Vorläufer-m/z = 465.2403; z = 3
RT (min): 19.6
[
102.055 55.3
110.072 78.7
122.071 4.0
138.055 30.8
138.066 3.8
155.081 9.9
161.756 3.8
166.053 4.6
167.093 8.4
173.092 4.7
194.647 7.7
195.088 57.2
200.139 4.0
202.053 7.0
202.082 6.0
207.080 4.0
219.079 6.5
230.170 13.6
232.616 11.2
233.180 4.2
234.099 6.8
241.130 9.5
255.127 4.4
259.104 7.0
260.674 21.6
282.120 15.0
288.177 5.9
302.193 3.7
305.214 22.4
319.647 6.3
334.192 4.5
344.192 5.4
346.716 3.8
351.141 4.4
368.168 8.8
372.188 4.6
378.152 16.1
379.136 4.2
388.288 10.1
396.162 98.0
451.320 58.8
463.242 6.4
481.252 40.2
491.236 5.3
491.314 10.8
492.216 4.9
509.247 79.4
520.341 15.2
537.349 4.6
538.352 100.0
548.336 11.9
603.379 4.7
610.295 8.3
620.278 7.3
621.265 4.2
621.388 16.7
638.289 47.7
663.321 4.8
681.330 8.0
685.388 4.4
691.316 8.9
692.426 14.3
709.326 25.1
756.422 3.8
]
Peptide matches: {"HGSNIEAM[Oxidation]SK[TMTpro]": "almost certain, 99%"}
Chemical formula: C51[13C]7H97N15[15N]2O20S
Monoisotopic mass: 1392.6992 Da
Precursor error: -0.1 ppm
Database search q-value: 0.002
Taxon: Homo sapiens
Residues the ladder does not order: H1-G2
Peak labels:
451.320: y_1
538.352: y_2
685.388: y_3
756.422: y_4
195.088: b_2
282.120: b_3
396.162: b_4
509.247: b_5
255.127: b_5++
638.289: b_6
319.647: b_6++
709.326: b_7
520.341: y_2-H2O
260.674: y_2-H2O++
621.388: y_3-CH4SO
334.192: y_3-H2O++
692.426: y_4-CH4SO
378.152: b_4-H2O
379.136: b_4-NH3
491.236: b_5-H2O
492.216: b_5-NH3
620.278: b_6-H2O
621.265: b_6-NH3
691.316: b_7-H2O
167.093: a_2
368.168: a_4
481.252: a_5
610.295: a_6
681.330: a_7
202.082: SN internal
219.079: AM[Oxidation] internal
259.104: GSN internal
372.188: GSNI internal
102.055: immonium E
110.072: immonium H
305.214: tag ion

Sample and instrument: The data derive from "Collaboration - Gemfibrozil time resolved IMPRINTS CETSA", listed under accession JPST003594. Sample source (organism): Homo sapiens. PC3 cells treated with gemfibrozil or DMSO, heat-challenged at several temperatures, soluble proteins digested, TMT16 labelled and pooled per temperature, fractionated offline, analysed on a Q Exactive. The sample: strain: PC3; fraction: 18. Proteolysis: trypsin. Instrument: Q Exactive; fragmentation: HCD.